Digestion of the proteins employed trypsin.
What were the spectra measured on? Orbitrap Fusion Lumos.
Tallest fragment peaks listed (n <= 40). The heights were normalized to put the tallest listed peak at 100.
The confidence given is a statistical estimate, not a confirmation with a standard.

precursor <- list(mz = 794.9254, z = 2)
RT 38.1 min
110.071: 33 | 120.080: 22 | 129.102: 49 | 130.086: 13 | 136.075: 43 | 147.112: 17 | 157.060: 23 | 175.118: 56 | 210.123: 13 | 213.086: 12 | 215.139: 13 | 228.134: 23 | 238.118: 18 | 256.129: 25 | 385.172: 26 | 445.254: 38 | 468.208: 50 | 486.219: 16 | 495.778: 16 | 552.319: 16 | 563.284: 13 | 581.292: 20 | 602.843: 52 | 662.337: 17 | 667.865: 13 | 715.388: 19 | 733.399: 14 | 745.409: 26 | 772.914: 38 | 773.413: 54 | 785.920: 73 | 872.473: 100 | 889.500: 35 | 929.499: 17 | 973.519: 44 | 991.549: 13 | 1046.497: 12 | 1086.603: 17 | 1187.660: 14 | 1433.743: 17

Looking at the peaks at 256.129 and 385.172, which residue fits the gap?
It works out to 129.043, which fits glutamate (E) (residue mass 129.043).

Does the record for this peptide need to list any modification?
Yes, the peptide carries acetylation on the N-terminus.

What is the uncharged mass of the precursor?
(m/z − 1.00728) × 2 = 1587.836 Da.

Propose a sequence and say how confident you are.
[+42.0106]-GGVETLTPISFNRR (probable)

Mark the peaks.
- 872.473: y7-NH3
- 785.920: precursor-H2O^2
- 175.118: y1
- 602.843: y10^2
- 468.208: b5-H2O
- 973.519: y8-NH3
- 445.254: y7^2
- 889.500: y7
- 385.172: b4
- 745.409: y13^2
- 256.129: b3
- 157.060: b2
- 228.134: a3
- 120.080: immonium F
- 581.292: b6-H2O
- 715.388: int PISFNR
- 238.118: b3-H2O
- 662.337: y5-NH3
- 1086.603: y9-NH3
- 495.778: y8^2
- 552.319: y9^2
- 486.219: b5
- 1187.660: y10-NH3
- 215.139: int TL

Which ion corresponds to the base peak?
mz=872.473; ion=y7-NH3; description=the last 7 residues (PISFNRR), charge 1+ after loss of ammonia